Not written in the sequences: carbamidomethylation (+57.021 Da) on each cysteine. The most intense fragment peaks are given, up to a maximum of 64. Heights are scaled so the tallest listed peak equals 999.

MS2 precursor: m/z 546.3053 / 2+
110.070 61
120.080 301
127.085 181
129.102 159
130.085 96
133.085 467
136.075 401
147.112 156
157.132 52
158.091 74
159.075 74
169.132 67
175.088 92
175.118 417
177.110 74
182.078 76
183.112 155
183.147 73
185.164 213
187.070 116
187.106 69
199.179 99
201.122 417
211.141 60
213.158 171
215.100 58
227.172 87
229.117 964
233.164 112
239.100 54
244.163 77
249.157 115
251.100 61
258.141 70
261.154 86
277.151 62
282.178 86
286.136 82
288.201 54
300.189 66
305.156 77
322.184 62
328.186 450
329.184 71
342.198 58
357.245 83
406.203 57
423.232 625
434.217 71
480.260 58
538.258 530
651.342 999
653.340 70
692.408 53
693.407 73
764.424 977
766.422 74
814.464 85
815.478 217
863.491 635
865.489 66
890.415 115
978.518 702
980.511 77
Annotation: 175.118 y(1), 322.184 y(2), 423.232 y(3), 538.258 y(4), 651.342 y(5), 764.424 y(6), 863.491 y(7), 978.518 y(8), 229.117 b(2), 328.186 b(3), 158.091 y(1)-NH3, 305.156 y(2)-NH3, 406.203 y(3)-NH3, 201.122 a(2), 300.189 a(3), 185.164 internal VL-CO, 187.106 internal DV-CO, 199.179 internal LL-CO, 213.158 internal VL, 215.100 internal DV, 227.172 internal LL, 342.198 internal LLD, 120.080 imm. F
Top hit: IDVLLDTFR
How sure: confident
Lower-ranked matches: none close
Molecular formula: C50H82N12O15; Calculated monoisotopic mass: 1090.6023 Da; Precursor mass error: -5.7 ppm; Bonds covered: 8 of 8; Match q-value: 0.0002; Protein's organism: Homo sapiens; Measured neutral mass: 1090.596 Da; Order taken from the database: none

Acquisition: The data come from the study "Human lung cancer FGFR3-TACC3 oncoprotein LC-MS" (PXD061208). Origin (species): Homo sapiens. Sample details: strain: A549; material: cell lysate immunoprecipitate; extract: anti-FLAG immunoprecipitation. Protein cleavage by trypsin. The instrument in this experiment was Orbitrap Exploris 480; ions were fragmented by HCD.